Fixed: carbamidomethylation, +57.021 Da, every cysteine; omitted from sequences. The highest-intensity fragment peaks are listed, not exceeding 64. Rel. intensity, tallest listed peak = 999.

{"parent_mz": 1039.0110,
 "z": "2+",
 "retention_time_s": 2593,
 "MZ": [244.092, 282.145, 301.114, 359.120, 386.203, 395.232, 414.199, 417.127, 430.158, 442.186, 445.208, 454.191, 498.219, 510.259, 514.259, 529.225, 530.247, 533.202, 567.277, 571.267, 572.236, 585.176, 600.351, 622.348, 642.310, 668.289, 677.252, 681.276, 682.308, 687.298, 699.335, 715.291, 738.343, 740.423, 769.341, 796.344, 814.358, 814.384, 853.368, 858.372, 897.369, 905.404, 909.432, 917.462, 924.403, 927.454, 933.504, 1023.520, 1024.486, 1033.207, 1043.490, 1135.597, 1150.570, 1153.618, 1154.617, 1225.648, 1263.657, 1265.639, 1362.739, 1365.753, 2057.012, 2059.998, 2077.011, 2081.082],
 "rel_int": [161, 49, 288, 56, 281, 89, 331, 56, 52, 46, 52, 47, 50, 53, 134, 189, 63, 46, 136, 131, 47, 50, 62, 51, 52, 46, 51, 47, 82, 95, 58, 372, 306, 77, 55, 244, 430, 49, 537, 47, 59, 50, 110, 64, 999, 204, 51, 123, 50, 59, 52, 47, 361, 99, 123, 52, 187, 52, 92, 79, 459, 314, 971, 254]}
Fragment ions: 395.232 is y3 +FTK | 510.259 is y4 +D | 567.277 is y5 +G | 738.343 is y7 +GN | 853.368 is y8 +D | 924.403 is y9 +A | 1150.570 is y11 +LI | 1263.657 is y12 +L | 1362.739 is y13 +V | 917.462 is y18++ | 244.092 is b2 +DQ | 301.114 is b3 +G | 414.199 is b4 +I | 529.225 is b5 +D | 715.291 is b7 +GE | 814.358 is b8 +V | 927.454 is b9 +L | 1153.618 is b11 +LI | 796.344 is b8-H2O | 909.432 is b9-H2O | 1135.597 is b11-H2O | 386.203 is a4 | 687.298 is a7 | 2077.011 is p | 1154.617 is b11 13C
Top candidate: DQGIDGEVLLIADGNGDFTK
How sure: 99%
Not ruled out: none found
PTMs: none | Theoretical neutral mass: 2076.0011 Da | Precursor mass error: +3.0 ppm | Intensity explained: 68% | Bonds covered: 13 of 19 | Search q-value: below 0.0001 | Order taken from the database: D1-Q2, G6-E7, G14-N15, F18-K20

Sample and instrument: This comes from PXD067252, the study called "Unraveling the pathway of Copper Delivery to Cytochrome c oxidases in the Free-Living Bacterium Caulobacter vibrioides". Species: Caulobacter vibrioides NA1000. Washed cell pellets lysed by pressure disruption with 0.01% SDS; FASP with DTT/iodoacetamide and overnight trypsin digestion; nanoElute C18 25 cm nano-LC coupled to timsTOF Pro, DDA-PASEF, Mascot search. Recorded for this sample: strain: NA1000; material: whole cells. Protease used: trypsin. The experiment used timsTOF Pro as its mass spectrometer.